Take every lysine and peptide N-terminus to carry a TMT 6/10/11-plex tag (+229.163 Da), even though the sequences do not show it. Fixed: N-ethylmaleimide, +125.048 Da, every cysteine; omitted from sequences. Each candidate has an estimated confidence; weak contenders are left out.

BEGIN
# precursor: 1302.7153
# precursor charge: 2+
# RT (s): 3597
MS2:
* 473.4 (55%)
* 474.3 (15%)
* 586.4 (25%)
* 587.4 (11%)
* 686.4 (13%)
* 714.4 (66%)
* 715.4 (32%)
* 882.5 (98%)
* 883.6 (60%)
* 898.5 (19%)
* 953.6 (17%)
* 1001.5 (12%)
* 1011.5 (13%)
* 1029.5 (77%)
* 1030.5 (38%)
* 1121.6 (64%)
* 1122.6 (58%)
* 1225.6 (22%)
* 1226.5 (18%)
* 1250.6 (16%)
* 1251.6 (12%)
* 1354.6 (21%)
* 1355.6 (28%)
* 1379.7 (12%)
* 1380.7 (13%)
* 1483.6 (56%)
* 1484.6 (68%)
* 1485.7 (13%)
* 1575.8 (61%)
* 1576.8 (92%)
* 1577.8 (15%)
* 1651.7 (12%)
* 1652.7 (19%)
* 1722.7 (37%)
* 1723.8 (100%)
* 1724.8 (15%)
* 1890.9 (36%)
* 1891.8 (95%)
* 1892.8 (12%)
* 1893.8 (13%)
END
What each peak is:
- y2 +PK, 473.4
- y3 +L, 586.4
- y4 +Q, 714.4
- y6 +PA, 882.5
- y7 +A, 953.6
- y9 +PA, 1121.6
- y10 +E, 1250.6
- y11 +E, 1379.7
- y13 +PV, 1575.8
- b6, 898.5
- b7 +M, 1029.5
- b9 +PV, 1225.6
- b10 +E, 1354.6
- b11 +E, 1483.6
- b13 +PA, 1651.7
- b14 +A, 1722.7
- b7-H2O, 1011.5
- a4, 686.4
- a7, 1001.5
- y16 or b16, 1890.9
- y2 iso1, 474.3
- y3 iso1, 587.4
- y4 iso1, 715.4
- y6 iso1, 883.6
- b7 iso1, 1030.5
- b9 iso1, 1226.5
- y10 iso1, 1251.6
Match: EVQQPSMPVEEPAAPAQLPK
How sure: 99%
PTMs: only the fixed ones
Elemental formula: C110[13C]8H192N26[15N]2O35S
Mass error: +4.8 ppm
Explained intensity: 63%
Backbone bonds with an ion: 10 of 19
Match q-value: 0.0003
Measured neutral mass: 2603.416 Da

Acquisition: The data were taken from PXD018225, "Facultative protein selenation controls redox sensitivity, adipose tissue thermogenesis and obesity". Sample origin: Mus musculus. The protein sample was treated with trypsin for digestion. Fragmentation: CID; instrument: LTQ Orbitrap Velos. Fragments were measured at unit resolution, so match them within 0.5 m/z.